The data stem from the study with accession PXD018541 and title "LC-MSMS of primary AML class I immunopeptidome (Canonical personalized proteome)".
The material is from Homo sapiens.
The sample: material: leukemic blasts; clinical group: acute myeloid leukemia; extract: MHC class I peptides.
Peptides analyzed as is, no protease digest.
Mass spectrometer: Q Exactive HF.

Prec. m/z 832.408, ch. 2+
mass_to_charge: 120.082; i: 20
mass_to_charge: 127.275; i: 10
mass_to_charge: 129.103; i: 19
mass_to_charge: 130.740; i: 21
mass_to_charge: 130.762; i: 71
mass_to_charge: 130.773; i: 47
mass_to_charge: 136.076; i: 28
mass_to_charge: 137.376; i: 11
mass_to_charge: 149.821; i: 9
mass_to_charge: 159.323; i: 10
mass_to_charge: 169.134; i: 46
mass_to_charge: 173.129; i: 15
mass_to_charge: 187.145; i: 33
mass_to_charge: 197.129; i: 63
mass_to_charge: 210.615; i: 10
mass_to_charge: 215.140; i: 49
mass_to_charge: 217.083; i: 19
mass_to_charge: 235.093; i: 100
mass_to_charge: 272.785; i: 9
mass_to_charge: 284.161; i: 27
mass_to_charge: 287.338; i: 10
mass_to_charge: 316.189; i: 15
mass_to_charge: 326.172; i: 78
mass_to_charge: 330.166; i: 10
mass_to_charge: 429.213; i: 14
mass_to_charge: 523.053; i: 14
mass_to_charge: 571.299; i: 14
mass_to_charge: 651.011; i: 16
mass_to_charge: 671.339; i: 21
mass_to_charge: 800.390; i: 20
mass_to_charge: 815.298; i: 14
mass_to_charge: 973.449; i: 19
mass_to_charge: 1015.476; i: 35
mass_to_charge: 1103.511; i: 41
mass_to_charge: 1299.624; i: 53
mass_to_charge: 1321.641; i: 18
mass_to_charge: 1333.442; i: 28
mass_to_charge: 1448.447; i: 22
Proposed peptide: PVEPFTESQSLTLTD
Conf.: 90%
PTMs: none | Elemental formula: C73H114N16O28 | Theoretical neutral mass: 1662.7988 Da | Bond coverage: 6 of 14 | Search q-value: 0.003 | Protein: Beta-casein (CSN2, P02666) | Stretches of unproven order: P1-V2, P4-T6, S8-Q9, S10-L13, T14-D15
Annotated peaks:
immonium F 120.082
a2 169.134
internal LT-CO 187.145
b2 197.129
internal LT 215.140
y2-H2O 217.083
y2 235.093
internal TLT 316.189
b3 326.172
y3-H2O 330.166
b6 671.339
b7 800.390
b9 1015.476
b12-NH3 1299.624